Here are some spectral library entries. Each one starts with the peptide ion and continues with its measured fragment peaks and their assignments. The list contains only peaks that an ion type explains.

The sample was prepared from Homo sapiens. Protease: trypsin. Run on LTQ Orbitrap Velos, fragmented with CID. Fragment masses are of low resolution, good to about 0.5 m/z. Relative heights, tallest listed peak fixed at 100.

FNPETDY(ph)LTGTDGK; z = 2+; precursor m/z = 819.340
477.27,"4" = y(5)
578.40,"5" = y(6)
680.02,"27" = y(12)-H2O 2+
686.25,"3" = b(6)-H2O
689.01,"100" = y(12) 2+
691.43,"3" = y(7)
934.52,"4" = y(8)
935.52,"2" = y(8) isotope
1049.39,"4" = y(9)
1050.43,"3" = y(9) isotope
1150.51,"5" = y(10)
1151.50,"3" = y(10) isotope
1376.53,"4" = y(12)
Confidence: secure

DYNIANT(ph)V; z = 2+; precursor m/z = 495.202
201.17,"18" = y(2)-H3PO4
251.24,"14" = a(2)
279.20,"14" = b(2)
299.12,"13" = y(2)
365.32,"6" = a(3)
386.26,"22" = y(4)-H3PO4
393.28,"38" = b(3)
394.23,"13" = b(3) isotope
413.22,"32" = y(3)
446.42,"100" = precursor-H3PO4 2+
466.31,"9" = y(4)-H2O
467.26,"17" = y(4)-NH3
506.30,"38" = b(4)
507.39,"8" = b(4) isotope
577.38,"30" = b(5)
674.47,"7" = b(6)-NH3
691.49,"26" = b(6)
774.35,"12" = b(7)-H3PO4
775.46,"8" = b(7)-H3PO4 isotope
872.42,"11" = b(7)
Confidence: secure

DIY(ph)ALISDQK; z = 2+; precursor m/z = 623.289
472.23,"32" = b(3)
477.27,"100" = y(4)
478.29,"20" = y(4) isotope
525.28,"18" = b(4)-H2O
543.23,"61" = b(4)
544.29,"23" = b(4) isotope
590.37,"76" = y(5)
591.43,"33" = y(5) isotope
656.33,"47" = b(5)
769.48,"54" = b(6)
774.51,"40" = y(7)
1017.54,"42" = y(8)
1018.59,"20" = y(8) isotope
Confidence: secure